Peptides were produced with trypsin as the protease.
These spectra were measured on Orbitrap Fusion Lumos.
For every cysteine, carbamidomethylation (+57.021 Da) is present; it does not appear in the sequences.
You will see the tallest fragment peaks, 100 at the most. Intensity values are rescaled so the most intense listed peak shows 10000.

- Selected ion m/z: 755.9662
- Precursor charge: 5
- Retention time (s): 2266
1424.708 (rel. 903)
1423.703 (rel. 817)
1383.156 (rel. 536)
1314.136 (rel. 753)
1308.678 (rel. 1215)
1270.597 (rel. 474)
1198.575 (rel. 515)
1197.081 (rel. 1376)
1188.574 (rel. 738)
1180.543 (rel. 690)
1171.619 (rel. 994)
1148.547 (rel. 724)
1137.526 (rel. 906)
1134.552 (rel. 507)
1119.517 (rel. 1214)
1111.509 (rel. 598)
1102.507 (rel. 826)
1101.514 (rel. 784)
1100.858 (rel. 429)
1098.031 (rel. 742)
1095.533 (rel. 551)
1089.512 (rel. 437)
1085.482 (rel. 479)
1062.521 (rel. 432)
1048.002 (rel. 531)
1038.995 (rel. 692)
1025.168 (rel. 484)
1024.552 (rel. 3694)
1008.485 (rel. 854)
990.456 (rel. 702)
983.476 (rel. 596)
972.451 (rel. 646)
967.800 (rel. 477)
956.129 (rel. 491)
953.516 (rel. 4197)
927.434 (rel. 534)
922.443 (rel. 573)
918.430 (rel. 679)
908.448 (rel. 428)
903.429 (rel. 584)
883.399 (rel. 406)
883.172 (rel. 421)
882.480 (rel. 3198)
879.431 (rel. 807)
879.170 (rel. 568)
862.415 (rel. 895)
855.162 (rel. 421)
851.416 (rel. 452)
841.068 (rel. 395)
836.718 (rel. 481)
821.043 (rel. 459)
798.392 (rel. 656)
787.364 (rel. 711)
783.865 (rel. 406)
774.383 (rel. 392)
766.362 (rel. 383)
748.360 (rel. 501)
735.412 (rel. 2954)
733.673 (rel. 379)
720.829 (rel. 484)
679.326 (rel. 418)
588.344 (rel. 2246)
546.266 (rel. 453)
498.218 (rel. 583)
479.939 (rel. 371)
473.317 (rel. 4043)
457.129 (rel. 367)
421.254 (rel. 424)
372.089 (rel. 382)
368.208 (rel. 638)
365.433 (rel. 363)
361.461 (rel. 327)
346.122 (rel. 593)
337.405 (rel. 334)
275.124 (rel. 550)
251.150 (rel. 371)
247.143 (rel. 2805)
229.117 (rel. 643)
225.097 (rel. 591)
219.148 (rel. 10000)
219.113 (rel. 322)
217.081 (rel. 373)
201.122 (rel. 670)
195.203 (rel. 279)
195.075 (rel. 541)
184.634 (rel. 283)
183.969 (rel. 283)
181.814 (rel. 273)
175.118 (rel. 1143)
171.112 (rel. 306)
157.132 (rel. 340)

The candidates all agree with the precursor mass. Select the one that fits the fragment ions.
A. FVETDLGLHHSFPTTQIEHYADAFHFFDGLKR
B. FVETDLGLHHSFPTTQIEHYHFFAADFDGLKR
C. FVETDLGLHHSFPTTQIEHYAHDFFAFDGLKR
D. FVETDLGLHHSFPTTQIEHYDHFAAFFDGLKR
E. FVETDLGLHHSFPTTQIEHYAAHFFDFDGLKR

Best fit: D
Tally of matched b and y ions: 18 for A, 17 for B, 18 for C, 21 for D and 17 for E.

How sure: 99%
Peak identities: int(LG) = 171.112; y1 = 175.118; int(VE-CO) = 201.122; int(TD) = 217.081; int(FA) = 219.113; a2 = 219.148; int(HS) = 225.097; int(VE) = 229.117; b2 = 247.143; int(LH) = 251.150; int(HH) = 275.124; int(ETD) = 346.122; y6++ = 368.208; int(LGLH) = 421.254; y4 = 473.317; y5 = 588.344; y6 = 735.412; y20+++ = 798.392; y14++ = 862.415; y7 = 882.480; y15-NH3++ = 918.430; y8 = 953.516; y24+++ = 967.800; y16++ = 983.476; y9 = 1024.552; y17-NH3++ = 1038.995; y18-NH3++ = 1089.512; b19++ = 1095.533; y18++ = 1098.031; y19++ = 1148.547; y10 = 1171.619; y20-NH3++ = 1188.574; y20++ = 1197.081; y11 = 1308.678; y22++ = 1314.136; y12 = 1423.703; y12 isotope = 1424.708